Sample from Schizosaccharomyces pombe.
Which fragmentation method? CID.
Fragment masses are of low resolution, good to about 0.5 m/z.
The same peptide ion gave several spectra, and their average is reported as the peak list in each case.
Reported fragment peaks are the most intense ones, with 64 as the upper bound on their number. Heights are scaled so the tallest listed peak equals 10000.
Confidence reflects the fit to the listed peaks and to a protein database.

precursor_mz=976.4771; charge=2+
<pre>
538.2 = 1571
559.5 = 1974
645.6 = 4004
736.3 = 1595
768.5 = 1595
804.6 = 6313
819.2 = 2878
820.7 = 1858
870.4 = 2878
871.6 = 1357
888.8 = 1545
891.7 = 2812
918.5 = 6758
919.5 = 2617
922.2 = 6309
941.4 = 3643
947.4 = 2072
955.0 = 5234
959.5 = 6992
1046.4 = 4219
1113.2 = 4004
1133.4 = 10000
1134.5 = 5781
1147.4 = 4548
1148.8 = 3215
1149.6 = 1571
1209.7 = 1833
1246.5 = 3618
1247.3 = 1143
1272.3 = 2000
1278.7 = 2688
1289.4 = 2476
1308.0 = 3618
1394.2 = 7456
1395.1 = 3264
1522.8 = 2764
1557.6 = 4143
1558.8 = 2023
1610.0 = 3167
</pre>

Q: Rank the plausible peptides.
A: TQISEFLSQLC(+57.02)SYFTK - firm, 99%

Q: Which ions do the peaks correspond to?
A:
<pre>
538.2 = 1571 ?
559.5 = 1974 ?
645.6 = 4004 ?
736.3 = 1595 ?
768.5 = 1595 ?
804.6 = 6313 ?
819.2 = 2878 b7+
820.7 = 1858 ?
870.4 = 2878 ?
871.6 = 1357 ?
888.8 = 1545 ?
891.7 = 2812 ?
918.5 = 6758 y7+
919.5 = 2617 y7+ isotope
922.2 = 6309 ?
941.4 = 3643 ?
947.4 = 2072 ?
955.0 = 5234 ?
959.5 = 6992 ?
1046.4 = 4219 y8+
1113.2 = 4004 ?
1133.4 = 10000 y9+
1134.5 = 5781 y9+ isotope
1147.4 = 4548 b10+
1148.8 = 3215 ?
1149.6 = 1571 ?
1209.7 = 1833 ?
1246.5 = 3618 y10+
1247.3 = 1143 y10+ isotope
1272.3 = 2000 ?
1278.7 = 2688 ?
1289.4 = 2476 b11-H2O+
1308.0 = 3618 ?
1394.2 = 7456 ?
1395.1 = 3264 ?
1522.8 = 2764 y12+
1557.6 = 4143 b13+
1558.8 = 2023 ?
1610.0 = 3167 y13+
</pre>